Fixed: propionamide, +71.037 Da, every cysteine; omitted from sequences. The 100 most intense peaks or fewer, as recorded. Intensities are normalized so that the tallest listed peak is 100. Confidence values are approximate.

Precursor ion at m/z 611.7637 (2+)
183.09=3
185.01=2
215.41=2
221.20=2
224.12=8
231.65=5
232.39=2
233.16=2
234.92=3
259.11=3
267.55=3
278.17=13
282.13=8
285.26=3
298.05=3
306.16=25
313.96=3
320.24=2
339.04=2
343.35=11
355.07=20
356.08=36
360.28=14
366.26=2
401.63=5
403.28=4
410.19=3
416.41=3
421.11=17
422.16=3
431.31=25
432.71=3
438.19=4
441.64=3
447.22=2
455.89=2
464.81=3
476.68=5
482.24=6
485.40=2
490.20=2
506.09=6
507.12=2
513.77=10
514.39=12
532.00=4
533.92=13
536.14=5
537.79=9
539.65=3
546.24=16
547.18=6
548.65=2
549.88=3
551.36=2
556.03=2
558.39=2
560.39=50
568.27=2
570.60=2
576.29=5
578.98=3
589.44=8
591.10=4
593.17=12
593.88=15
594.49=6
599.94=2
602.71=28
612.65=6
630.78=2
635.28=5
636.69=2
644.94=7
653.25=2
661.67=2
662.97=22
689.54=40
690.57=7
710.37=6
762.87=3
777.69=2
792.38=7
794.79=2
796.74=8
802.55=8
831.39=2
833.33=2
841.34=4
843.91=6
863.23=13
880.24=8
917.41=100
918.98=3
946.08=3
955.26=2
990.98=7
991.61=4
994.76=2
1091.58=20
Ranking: {"MCDLEEAQGR": 0.99}
Chemical formula: C47H79N15O19S2; Monoisotopic mass: 1221.5118 Da; Mass error: +0.8 ppm; Matched intensity: 49%; Bond coverage: 8 of 9; Protein's organism: Eubacterium maltosivorans
Peak assignments: 232.39 (y2); 278.17 (a2); 306.16 (b2); 343.35 (y3-NH3); 360.28 (y3); 403.28 (b3-H2O); 421.11 (b3); 422.16 (b3 isotope); 431.31 (y4); 546.24 (y9^2); 560.39 (y5); 602.71 (precursor-H2O^2); 689.54 (y6); 690.57 (y6 isotope); 792.38 (b6); 802.55 (y7); 863.23 (b7); 917.41 (y8); 1091.58 (y9)

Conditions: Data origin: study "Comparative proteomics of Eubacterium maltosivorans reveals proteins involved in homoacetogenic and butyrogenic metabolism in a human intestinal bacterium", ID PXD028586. The sample analysed here came from Eubacterium maltosivorans. The sample: material: cells; time: late exponential phase. Protease used: trypsin. Run on LTQ Orbitrap, fragmented with CID. Expect fragment mass errors of up to 0.5 m/z.